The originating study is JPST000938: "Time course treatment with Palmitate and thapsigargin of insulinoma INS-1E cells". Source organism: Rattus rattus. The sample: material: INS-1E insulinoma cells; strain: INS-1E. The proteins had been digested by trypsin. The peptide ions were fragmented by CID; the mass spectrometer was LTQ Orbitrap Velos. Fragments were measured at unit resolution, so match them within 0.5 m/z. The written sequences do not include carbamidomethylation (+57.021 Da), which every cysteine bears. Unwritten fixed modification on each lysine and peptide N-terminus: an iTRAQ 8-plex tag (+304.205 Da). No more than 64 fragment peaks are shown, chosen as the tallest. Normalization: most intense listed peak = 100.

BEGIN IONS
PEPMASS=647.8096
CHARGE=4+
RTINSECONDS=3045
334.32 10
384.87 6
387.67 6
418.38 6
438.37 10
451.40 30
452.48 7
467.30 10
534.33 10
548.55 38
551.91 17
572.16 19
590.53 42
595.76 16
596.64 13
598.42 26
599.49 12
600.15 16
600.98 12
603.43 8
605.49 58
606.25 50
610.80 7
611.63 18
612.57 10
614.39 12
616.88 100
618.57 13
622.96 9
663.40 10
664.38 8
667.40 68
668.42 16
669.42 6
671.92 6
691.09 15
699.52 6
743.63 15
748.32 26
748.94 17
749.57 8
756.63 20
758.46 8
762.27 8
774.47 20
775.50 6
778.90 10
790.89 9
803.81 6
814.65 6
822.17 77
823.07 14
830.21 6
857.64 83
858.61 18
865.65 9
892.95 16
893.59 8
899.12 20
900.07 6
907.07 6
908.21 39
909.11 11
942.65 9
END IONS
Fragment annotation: y1 +K (451.40) | y2 +M[Dioxidation] (614.39) | y3 +C (774.47) | y3^2+ (387.67) | y4^2+ +T (438.37) | y10^3+ (548.55) | b1 +L (418.38) | b3 +AE (618.57) | b7^2+ (551.91) | b9^2+ +YD (691.09) | b10^2+ +D (748.32) | b12^2+ +M[Oxidation]A (857.64) | b13^2+ +T (908.21) | b13-H2O^2+ (899.12) | a3 (590.53) | b11^2+ or y10^2+ (822.17) | y1 isotope (452.48) | y3 isotope (775.50)
Best candidate: LAEQAERYDDM[Oxidation]ATCM[Dioxidation]K - high, 90%
Molecular formula: C92[13C]14H174N28[15N]2O38S3; Calculated monoisotopic mass: 2587.2178 Da; Intensity explained: 39%; Backbone bonds with an ion: 10 of 15; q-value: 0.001; From protein: 14-3-3 protein theta (Ywhaq, P68255); Protein positions: 12-27; Order not fixed by the main ion series: A2-E3, Q4-E6, Y8-D9, M11-A12